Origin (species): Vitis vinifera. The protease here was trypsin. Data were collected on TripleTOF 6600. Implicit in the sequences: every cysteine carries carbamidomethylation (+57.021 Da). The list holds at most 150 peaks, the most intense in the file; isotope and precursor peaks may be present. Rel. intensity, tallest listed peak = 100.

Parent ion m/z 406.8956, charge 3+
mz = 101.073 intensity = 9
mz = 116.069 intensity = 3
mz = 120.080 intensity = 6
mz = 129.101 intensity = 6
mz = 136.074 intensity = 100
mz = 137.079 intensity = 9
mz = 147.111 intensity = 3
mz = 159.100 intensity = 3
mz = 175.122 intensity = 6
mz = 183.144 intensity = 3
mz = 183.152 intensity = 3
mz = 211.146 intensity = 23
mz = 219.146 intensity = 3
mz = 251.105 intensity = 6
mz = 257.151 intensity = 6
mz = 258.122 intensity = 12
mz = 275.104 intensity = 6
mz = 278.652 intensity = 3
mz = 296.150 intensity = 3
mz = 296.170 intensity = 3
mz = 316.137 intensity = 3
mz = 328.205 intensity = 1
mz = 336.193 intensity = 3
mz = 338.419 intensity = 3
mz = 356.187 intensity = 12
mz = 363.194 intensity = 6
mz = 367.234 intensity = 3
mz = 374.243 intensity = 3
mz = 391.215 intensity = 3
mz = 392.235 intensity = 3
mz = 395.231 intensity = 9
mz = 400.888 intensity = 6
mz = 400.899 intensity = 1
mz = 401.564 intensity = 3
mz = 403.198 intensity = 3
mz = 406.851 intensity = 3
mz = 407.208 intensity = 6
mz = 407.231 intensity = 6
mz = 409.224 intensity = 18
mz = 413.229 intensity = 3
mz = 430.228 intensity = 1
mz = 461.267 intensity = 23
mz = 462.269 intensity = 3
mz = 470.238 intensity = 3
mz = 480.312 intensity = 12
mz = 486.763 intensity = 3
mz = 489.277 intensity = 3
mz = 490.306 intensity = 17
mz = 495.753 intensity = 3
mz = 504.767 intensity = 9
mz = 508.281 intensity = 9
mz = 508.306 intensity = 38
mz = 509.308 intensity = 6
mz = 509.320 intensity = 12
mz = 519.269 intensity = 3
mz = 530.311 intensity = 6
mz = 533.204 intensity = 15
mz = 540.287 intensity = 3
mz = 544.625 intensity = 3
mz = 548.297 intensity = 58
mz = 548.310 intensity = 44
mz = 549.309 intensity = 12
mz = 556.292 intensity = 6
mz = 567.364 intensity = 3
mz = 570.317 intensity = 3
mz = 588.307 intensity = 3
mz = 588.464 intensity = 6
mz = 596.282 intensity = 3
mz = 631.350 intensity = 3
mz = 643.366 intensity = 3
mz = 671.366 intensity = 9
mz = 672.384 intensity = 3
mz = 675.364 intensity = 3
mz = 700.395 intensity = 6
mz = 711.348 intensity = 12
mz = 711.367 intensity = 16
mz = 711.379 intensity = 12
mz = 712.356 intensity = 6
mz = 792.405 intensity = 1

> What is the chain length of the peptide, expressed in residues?
Its length is 11 residues.

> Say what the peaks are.
147.111 -> y1 +K; 374.243 -> y3 +VQ; 461.267 -> y4 +S; 548.310 -> y5 +S; 711.367 -> y6 +Y; 356.187 -> y6++; 504.767 -> y9++ +PTV; 211.146 -> b2 +LP; 508.306 -> b5 +PTV; 671.366 -> b6 +Y; 129.101 -> y1-H2O; 530.311 -> y5-H2O; 792.405 -> y7-H2O; 495.753 -> y9-H2O++; 490.306 -> b5-H2O; 183.152 -> a2; 480.312 -> a5; 400.888 -> prec-H2O+++; 251.105 -> internal YS; 395.231 -> internal PPTV; 101.073 -> imm(Q); 136.074 -> imm(Y); 137.079 -> imm(Y) M+1; 462.269 -> y4 M+1; 509.308 -> b5 M+1; 549.309 -> y5 M+1

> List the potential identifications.
LPPTVYSSVQK
Match confidence: 99%
Alternatives: none in contention

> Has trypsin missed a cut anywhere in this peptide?
None.